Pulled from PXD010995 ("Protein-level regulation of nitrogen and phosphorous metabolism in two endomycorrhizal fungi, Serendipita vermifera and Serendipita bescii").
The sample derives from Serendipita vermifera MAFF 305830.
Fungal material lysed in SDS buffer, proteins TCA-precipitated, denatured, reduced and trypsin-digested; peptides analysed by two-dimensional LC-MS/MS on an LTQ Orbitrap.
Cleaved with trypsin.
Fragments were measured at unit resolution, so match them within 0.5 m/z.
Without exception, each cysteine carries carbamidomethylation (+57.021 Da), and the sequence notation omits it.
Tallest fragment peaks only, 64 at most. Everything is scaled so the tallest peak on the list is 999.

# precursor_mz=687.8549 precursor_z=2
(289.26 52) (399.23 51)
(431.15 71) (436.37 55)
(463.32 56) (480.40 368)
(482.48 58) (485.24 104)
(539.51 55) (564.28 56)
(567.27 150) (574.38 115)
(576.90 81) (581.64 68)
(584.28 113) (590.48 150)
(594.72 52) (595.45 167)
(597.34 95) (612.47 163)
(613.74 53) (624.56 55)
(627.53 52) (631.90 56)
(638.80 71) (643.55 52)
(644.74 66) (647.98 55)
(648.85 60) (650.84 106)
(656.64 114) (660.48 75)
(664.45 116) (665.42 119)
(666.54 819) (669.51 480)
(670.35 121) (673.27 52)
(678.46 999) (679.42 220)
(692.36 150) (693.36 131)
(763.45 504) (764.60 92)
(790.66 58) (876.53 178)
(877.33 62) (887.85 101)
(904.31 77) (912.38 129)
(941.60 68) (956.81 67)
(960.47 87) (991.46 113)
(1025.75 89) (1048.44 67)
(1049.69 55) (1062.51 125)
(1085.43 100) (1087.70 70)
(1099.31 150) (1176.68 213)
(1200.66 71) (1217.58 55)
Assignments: {"precursor-H2O++": 678.46, "b7-NH3+": 666.54, "y7+": 763.45, "y4+": 480.40, "y11+": 1176.68, "y8+": 876.53, "y5+": 595.45, "b6+": 612.47, "y6+": 692.36, "y10+": 1062.51, "b7-H2O+": 665.42, "y9+": 991.46, "y7+ M+1": 764.60, "b12+": 1200.66, "b5-NH3+": 482.48, "y4-NH3+": 463.32}
Sequences that fit: {"VVNADLAPDGFTR": "secure"}
Mods: none
Molecular formula: C60H95N17O20
Theoretical neutral mass: 1373.6939 Da
Precursor mass error: +1.0 ppm
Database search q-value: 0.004
Protein match: Laccase (M408DRAFT_327727, A0A0C3ASH0)
Taxon: Serendipita vermifera
Precursor neutral mass: 1373.695 Da
Peptide ends: one end was not made by the enzyme
Residues whose order the peaks leave open: G10-T12